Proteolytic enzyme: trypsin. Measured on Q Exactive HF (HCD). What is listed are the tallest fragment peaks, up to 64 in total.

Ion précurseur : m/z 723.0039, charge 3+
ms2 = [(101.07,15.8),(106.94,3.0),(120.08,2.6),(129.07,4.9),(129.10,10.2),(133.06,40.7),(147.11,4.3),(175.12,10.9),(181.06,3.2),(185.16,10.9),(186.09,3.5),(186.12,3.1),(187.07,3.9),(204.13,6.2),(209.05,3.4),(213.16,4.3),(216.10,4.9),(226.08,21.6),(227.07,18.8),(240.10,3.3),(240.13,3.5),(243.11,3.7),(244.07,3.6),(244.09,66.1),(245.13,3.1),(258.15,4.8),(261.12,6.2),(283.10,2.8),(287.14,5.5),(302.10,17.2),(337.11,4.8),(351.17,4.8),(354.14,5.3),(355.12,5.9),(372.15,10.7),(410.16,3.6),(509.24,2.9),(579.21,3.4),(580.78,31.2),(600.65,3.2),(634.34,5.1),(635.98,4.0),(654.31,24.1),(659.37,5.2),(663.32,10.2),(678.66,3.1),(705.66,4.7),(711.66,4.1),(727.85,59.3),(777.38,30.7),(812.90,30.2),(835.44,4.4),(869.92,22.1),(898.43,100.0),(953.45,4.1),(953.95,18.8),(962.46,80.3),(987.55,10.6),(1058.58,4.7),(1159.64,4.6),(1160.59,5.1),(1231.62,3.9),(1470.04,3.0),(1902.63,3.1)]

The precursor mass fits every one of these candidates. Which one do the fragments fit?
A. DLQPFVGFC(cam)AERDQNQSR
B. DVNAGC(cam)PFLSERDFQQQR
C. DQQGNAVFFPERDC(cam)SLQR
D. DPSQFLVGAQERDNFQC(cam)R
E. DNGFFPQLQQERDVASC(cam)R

The peptide is DQQGNAVFFPERDC(cam)SLQR (C). Looking at matched b and y ions, we get 1 for A, 1 for B, 12 for C, 1 for D and 1 for E.

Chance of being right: 0.99
Interpreted peaks: {"101.07": "Q immonium", "120.08": "F immonium", "175.12": "y1", "186.09": "QG internal", "216.10": "a2", "226.08": "b2-18", "227.07": "b2-17", "243.11": "GNA internal", "244.09": "b2", "245.13": "FP internal", "354.14": "b3-18", "355.12": "b3-17", "372.15": "b3", "580.78": "y9(2+)", "654.31": "y10(2+)", "663.32": "y5", "727.85": "y11(2+)", "777.38": "y12(2+)", "812.90": "y13(2+)", "869.92": "y14(2+)", "898.43": "y15(2+)", "953.45": "y16-18(2+)", "953.95": "y16-17(2+)", "962.46": "y16(2+)"}
Further peaks fit a co-eluting peptide: EGVTASQIGDVIQK, charge 2, m/z 722.89; its peaks: y1 147.11, b2 187.07, y6 659.37, y9 987.55, y10 1058.58, y11 1159.64